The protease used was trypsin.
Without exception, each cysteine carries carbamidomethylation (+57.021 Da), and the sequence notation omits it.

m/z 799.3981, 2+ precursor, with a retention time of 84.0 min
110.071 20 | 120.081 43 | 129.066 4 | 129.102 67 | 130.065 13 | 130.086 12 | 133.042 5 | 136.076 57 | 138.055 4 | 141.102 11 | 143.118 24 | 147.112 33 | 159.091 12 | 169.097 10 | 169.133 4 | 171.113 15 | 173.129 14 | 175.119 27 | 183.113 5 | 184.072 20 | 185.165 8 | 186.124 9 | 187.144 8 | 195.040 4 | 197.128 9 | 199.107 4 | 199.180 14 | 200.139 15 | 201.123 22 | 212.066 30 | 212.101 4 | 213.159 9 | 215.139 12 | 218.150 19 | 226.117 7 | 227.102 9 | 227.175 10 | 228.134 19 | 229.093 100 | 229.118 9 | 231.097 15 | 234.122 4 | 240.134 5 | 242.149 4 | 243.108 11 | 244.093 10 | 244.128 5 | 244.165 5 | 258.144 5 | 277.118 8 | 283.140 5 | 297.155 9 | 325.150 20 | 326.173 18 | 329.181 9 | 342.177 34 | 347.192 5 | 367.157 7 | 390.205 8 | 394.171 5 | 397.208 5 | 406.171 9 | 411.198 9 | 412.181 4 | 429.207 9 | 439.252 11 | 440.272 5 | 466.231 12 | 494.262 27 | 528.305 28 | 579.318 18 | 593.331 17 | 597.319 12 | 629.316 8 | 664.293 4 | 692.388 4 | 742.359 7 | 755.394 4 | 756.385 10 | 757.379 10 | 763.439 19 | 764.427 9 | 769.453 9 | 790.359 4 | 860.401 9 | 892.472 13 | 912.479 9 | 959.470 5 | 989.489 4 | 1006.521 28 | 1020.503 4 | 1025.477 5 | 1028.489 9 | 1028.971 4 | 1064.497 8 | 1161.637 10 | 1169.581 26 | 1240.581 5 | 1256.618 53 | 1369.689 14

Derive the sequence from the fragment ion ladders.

A neutral mass of 1596.782 Da follows from the precursor at m/z 799.3981 with charge 2+.

y series, reading in from the C-terminus, initial value water plus a proton (19.018):
y1 147.112: +128.094 = K
y2 218.150: +71.038 = A
y3 347.192: +129.042 = E
y4 494.262: +147.070 = F
y5 593.331: +99.069 = V
y7 763.439: +170.108 = maybe A + V, or G + L/I; order not shown
y8 892.472: +129.033 = E
y9 1006.521: +114.049 = N
y10 1169.581: +163.060 = Y
y11 1256.618: +87.037 = S
y12 1369.689: +113.071 = L/I
Interval from the last y ion to the full peptide (MH+): 228.10 = maybe D + L/I, or E + V, or M + P, or N + N; order not shown

b series | from N-terminus | start H+ (1.007):
b2 229.093: +228.086 = maybe M + P, or N + N; order not shown
b3 342.177: +113.084 = L/I
b4 429.207: +87.030 = S

These steps get as far as <228.086>LSYNE<170.108>VFEAK, leaving the gaps open. L is written for L/I.

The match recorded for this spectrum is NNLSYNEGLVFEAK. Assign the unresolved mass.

NN weighs 228.086, for the gap of 228.086.
GL weighs 170.106, for the gap of 170.108.
Calculated mass 1596.778 Da; observed 1596.782 Da.

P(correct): 99%
Ions assigned:
147.112: y1 +K
218.150: y2 +A
347.192: y3 +E
494.262: y4 +F
593.331: y5 +V
763.439: y7 +GL
892.472: y8 +E
1006.521: y9 +N
1169.581: y10 +Y
1256.618: y11 +S
1369.689: y12 +L
229.093: b2 +NN
342.177: b3 +L
429.207: b4 +S
129.102: y1-H2O
130.086: y1-NH3
200.139: y2-H2O
201.123: y2-NH3
329.181: y3-H2O
989.489: y9-NH3
212.066: b2-NH3
325.150: b3-NH3
411.198: b4-H2O
412.181: b4-NH3
143.118: int. GL-CO
171.113: int. GL
185.165: int. LV-CO
213.159: int. LV
228.134: int. NL
244.093: int. NE
277.118: int. FE
120.081: F immonium
136.076: Y immonium